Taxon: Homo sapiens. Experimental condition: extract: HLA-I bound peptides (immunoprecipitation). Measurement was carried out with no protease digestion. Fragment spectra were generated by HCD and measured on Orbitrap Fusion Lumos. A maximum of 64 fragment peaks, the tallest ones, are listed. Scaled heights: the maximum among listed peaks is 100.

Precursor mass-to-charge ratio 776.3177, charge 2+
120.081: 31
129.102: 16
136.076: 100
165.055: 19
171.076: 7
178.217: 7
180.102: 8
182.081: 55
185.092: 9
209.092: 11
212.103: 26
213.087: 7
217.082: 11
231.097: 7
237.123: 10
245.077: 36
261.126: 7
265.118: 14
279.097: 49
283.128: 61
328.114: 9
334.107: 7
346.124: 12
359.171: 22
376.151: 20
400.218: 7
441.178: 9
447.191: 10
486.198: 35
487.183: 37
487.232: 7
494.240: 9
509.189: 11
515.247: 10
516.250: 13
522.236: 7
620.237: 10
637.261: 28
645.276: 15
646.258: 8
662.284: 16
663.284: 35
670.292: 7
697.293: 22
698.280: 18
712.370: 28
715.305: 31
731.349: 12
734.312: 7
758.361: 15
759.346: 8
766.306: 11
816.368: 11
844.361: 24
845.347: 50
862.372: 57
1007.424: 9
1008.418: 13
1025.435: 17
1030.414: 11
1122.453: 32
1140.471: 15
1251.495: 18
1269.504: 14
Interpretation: QPYDPNFYDETY [firm, 99%]
PTMs: none | Molecular formula: C72H90N14O25 | Precursor error: +0.4 ppm | Backbone bonds with an ion: 6 of 11 | Protein: Heterogeneous nuclear ribonucleoprotein K (HNRNPK, P61978) | Protein positions: 223-234 | Species: Homo sapiens
Fragment assignments:
120.081  imm F
136.076  imm Y
182.081  y1
185.092  internal DP-28
209.092  b2-17
212.103  internal PN
213.087  internal DP
217.082  internal DE-28
231.097  internal ET
245.077  internal DE
265.118  y2-18
279.097  internal YD
283.128  y2
328.114  internal DET-18
346.124  internal DET
359.171  internal PNF
376.151  internal PYD
486.198  b4-18
487.183  b4-17
509.189  y4-18
522.236  internal PNFY
637.261  internal PNFYD
697.293  b6-18
698.280  b6-17
715.305  b6
734.312  internal PYDPNF
766.306  internal PNFYDE
844.361  b7-18
845.347  b7-17
862.372  b7
1007.424  b8-18
1025.435  b8
1030.414  y8-18
1122.453  b9-18
1140.471  b9
1251.495  b10-18
1269.504  b10